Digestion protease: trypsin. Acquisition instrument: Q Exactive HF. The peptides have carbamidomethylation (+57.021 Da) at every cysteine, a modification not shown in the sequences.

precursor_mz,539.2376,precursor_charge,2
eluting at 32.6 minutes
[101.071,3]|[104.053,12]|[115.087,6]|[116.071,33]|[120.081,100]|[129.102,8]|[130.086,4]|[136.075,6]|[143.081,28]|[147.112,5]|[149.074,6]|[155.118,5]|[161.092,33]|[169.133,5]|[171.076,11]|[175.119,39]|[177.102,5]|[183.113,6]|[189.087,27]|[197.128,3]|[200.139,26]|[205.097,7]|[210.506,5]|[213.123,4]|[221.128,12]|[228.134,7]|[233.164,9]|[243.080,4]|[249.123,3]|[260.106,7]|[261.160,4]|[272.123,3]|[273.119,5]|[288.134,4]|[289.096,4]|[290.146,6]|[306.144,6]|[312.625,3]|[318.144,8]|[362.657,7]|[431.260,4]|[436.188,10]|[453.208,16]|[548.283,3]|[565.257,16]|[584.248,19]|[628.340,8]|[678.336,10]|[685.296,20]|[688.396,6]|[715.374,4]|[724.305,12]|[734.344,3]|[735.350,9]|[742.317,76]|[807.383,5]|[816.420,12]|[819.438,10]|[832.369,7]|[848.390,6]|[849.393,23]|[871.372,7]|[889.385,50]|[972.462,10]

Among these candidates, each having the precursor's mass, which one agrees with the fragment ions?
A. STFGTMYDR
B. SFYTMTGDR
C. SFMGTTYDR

Answer: A
Counting the matched b and y ions gives 8 for A, 2 for B and 3 for C.

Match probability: 99%
Peak identities: {"imm(M)": 104.053, "imm(F)": 120.081, "imm(Y)": 136.075, "a2": 161.092, "b2-H2O": 171.076, "y1": 175.119, "FG-CO internal": 177.102, "b2": 189.087, "FG internal": 205.097, "TF-CO internal": 221.128, "TF internal": 249.123, "y2-NH3": 273.119, "TFG-H2O internal": 288.134, "y2": 290.146, "TFG internal": 306.144, "b3-H2O": 318.144, "y6-H2O²⁺": 362.657, "y3": 453.208, "y4": 584.248, "y5": 685.296, "y6-H2O": 724.305, "y6": 742.317, "y7-H2O": 871.372, "y7": 889.385}